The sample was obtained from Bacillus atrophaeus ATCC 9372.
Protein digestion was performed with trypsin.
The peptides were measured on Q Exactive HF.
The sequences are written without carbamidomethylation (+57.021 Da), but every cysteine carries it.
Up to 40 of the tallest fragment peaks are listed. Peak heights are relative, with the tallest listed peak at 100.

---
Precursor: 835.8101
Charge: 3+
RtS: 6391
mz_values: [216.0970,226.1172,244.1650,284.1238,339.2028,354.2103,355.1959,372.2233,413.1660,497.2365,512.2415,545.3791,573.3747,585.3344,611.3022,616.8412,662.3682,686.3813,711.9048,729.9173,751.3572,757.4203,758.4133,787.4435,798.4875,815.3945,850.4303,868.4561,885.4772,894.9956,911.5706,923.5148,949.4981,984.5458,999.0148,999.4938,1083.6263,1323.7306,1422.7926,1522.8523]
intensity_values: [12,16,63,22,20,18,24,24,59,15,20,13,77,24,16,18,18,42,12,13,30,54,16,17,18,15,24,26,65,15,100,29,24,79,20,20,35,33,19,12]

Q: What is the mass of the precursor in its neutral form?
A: Taking the proton mass 1.00728 off the m/z and then multiplying by 3 gives 2504.408 Da.

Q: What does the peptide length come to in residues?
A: It contains 24 residues.

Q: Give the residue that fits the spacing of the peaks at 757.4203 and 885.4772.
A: A residue mass of 128.0586, that of glutamine (Q), matches the observed gap of 128.0569.

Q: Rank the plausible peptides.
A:
1) KVVFVPGALPGEEVVVQATNVQPK	0.99

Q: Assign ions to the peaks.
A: {"TN internal": 216.0970, "QP internal": 226.1172, "y_2": 244.1650, "PGE internal": 284.1238, "PGAL internal": 339.2028, "y_3-H2O": 354.2103, "y_3-NH3": 355.1959, "y_3": 372.2233, "PGEE internal": 413.1660, "a_5": 545.3791, "b_5": 573.3747, "y_5": 585.3344, "PGEEVV internal": 611.3022, "b_13++": 662.3682, "y_6": 686.3813, "b_14++": 711.9048, "y_7": 757.4203, "b_8": 798.4875, "y_8-NH3": 868.4561, "y_8": 885.4772, "b_9": 911.5706, "y_9": 984.5458, "b_13": 1323.7306, "b_14": 1422.7926}